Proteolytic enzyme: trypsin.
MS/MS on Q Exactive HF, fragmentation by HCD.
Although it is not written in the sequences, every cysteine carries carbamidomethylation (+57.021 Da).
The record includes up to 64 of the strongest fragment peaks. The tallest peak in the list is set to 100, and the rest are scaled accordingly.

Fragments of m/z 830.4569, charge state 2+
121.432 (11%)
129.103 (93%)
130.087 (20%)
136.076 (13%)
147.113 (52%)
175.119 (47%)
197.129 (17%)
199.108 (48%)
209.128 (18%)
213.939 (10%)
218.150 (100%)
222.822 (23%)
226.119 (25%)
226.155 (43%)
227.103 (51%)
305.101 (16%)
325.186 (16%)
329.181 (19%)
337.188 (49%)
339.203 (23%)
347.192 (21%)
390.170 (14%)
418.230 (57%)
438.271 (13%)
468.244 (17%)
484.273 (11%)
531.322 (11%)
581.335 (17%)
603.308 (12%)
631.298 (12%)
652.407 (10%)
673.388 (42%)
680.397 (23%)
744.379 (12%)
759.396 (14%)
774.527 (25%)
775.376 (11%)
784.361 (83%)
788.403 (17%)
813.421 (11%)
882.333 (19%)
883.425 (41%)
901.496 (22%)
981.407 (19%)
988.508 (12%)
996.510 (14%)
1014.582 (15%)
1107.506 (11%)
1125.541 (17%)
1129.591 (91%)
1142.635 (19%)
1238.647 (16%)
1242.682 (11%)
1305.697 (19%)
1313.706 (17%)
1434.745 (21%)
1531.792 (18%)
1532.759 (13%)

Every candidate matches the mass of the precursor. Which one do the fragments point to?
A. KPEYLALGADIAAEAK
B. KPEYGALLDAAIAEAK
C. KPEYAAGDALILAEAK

Candidate B. b and y ions that find a matching peak: 12 for A, 18 for B and 13 for C.

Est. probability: 99%
Peak annotations:
129.103,y1-H2O
130.087,y1-NH3
136.076,Imm-Y
147.113,y1
199.108,PE-CO internal
209.128,b2-NH3
218.150,y2
226.155,b2
227.103,PE internal
329.181,y3-H2O
337.188,b3-H2O
347.192,y3
418.230,y4
531.322,y5
673.388,y7
759.396,b7
788.403,y8
901.496,y9
1014.582,y10
1129.591,b11
1142.635,y12
1242.682,b12
1305.697,y13
1313.706,b13
1434.745,y14
1531.792,y15